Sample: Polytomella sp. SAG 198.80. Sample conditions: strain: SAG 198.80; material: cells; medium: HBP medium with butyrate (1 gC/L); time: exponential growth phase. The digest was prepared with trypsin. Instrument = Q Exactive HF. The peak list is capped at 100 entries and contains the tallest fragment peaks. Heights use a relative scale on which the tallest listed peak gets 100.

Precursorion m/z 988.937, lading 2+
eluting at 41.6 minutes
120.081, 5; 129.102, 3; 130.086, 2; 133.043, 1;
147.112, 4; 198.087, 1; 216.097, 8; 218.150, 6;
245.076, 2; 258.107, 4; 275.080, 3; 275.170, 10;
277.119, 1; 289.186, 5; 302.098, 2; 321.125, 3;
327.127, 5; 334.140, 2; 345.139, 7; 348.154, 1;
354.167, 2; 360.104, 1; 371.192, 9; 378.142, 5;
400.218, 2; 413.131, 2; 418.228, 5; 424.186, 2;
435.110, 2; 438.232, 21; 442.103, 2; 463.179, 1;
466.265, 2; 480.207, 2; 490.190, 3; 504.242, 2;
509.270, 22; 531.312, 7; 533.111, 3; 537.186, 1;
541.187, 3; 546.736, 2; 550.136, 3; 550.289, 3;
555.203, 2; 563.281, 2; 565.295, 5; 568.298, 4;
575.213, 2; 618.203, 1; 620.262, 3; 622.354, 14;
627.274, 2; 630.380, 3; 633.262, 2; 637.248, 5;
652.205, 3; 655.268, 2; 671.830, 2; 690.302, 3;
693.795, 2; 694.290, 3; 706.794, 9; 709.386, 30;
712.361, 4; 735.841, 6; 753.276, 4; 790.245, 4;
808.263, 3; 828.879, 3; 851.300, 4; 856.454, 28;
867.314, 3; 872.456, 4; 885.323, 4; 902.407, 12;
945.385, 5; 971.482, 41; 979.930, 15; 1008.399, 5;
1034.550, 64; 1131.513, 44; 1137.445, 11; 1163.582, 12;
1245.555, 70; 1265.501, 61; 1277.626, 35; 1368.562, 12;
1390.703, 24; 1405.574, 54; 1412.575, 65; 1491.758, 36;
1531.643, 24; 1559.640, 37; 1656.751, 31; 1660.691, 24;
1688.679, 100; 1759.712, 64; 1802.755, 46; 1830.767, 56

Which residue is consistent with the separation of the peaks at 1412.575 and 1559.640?
The difference is 147.065, which corresponds to phenylalanine (F), residue mass 147.068.

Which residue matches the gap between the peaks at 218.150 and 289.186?
The match is alanine (A): gap 71.036, residue mass 71.037.

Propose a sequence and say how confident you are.
(ac)-MFGEESEREQFFEAAK
Probability correct: 99%

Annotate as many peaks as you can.
m/z 120.081: Imm-F
m/z 129.102: y1-H2O
m/z 130.086: y1-NH3
m/z 147.112: y1
m/z 218.150: y2
m/z 258.107: int. EQ
m/z 277.119: int. FE
m/z 289.186: y3
m/z 321.125: b2
m/z 334.140: int. FGE
m/z 348.154: int. FEA
m/z 378.142: b3
m/z 400.218: y4-H2O
m/z 418.228: y4
m/z 424.186: int. FFE
m/z 463.179: int. FGEE
m/z 563.281: y9++
m/z 565.295: y5
m/z 633.262: b10++
m/z 706.794: b11++
m/z 712.361: y6
m/z 735.841: y12++
m/z 828.879: y14++
m/z 902.407: y15++
m/z 979.930: precursor-H2O++
m/z 1008.399: b8
m/z 1137.445: b9
m/z 1265.501: b10
m/z 1412.575: b11
m/z 1531.643: a12
m/z 1559.640: b12
m/z 1656.751: y14
m/z 1660.691: a13
m/z 1688.679: b13
m/z 1759.712: b14
m/z 1802.755: a15
m/z 1830.767: b15

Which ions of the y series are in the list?
y1, y2, y3, y4, y5, y6, y9, y12, y14 and y15.

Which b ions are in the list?
b2, b3, b8, b9, b10, b11, b12, b13, b14 and b15.